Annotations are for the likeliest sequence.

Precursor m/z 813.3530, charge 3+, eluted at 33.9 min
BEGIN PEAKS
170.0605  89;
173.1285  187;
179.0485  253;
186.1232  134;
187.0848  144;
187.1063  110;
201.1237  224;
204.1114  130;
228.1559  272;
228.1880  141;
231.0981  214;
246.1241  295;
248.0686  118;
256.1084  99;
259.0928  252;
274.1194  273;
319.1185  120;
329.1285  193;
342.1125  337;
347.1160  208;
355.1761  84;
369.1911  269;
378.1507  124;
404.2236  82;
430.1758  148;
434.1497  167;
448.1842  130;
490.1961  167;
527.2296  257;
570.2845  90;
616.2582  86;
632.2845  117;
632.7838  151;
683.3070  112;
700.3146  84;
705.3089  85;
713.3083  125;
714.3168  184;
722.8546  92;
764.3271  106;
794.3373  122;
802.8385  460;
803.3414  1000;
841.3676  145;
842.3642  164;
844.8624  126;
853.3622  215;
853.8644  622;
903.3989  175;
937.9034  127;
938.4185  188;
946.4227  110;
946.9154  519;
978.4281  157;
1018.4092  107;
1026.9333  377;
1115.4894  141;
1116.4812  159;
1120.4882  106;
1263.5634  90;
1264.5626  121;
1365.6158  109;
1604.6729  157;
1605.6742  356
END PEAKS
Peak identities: [(179.0485, "y1 +C[Carbamidomethyl]"), (342.1125, "y2 +Y"), (527.2296, "y3 +K[Carbamidomethyl]"), (713.3083, "y4 +W"), (841.3676, "y6 +GA"), (978.4281, "y7 +H"), (1115.4894, "y8 +H"), (1604.6729, "y12"), (802.8385, "y12^2"), (853.3622, "y13^2 +T"), (946.4227, "y15^2 +SV"), (201.1237, "b2 +IS"), (937.9034, "y15-17^2"), (369.1911, "b3-18"), (616.2582, "b5-18"), (173.1285, "a2"), (434.1497, "int(SWC[Carbamidomethyl])"), (448.1842, "int(C[Carbamidomethyl]SVT)"), (490.1961, "int(PNYD)")]
Proposed peptides:
* ISWC[Carbamidomethyl]SVTPNYDHHGAWK[Carbamidomethyl]YC[Carbamidomethyl], probability 90%
Precursor error: +0.1 ppm | Bond coverage: 11 of 18

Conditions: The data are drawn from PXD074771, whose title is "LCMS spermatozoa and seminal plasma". The biological source of the sample is Equus caballus. Sample details: material: seminal plasma. Digest: trypsin. Mass spectrometer Q Exactive HF, fragmentation HCD.